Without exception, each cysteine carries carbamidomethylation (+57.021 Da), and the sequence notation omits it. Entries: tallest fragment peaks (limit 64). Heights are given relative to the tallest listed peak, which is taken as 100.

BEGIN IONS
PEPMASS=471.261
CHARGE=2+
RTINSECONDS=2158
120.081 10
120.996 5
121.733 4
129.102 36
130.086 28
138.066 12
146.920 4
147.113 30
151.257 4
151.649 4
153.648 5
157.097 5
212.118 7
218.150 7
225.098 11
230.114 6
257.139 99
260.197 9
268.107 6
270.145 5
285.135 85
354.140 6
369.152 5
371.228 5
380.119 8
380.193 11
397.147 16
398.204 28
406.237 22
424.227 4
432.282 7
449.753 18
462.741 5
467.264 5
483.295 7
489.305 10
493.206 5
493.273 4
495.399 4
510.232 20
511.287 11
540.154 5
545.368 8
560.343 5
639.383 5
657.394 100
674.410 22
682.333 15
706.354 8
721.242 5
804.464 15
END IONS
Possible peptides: {"HFPATQLK": 0.90}
PTMs: none; Theoretical neutral mass: 940.5131 Da; Intensity explained: 65%; Bonds covered: 6 of 7; Protein: ubiquitinyl hydrolase 1 (LOC113498786, A0A7E5W283); Location: 613-620; Protein's organism: Trichoplusia ni; Measured neutral mass: 940.507 Da
Matched peaks: 657.394 y6 | 257.139 a2 | 285.135 b2 | 129.102 y1-H2O | 147.113 y1 | 398.204 int PATQ | 130.086 y1-NH3 | 804.464 y7 | 682.333 b6 | 511.287 int PATQL | 120.081 imm F | 489.305 y4 | 260.197 y2 | 230.114 int TQ | 639.383 y6-H2O | 560.343 y5 | 371.228 y3-NH3 | 270.145 int PAT

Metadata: Sample origin: Trichoplusia ni. The sample: strain: High Five cells; material: purified recombinant human UBR4/KCMF1/CALM1 complex with copurified insect proteins; extract: HisTrap affinity and size-exclusion purification. Proteins were proteolysed with trypsin. Recorded with HCD fragmentation (instrument: Orbitrap Exploris 480).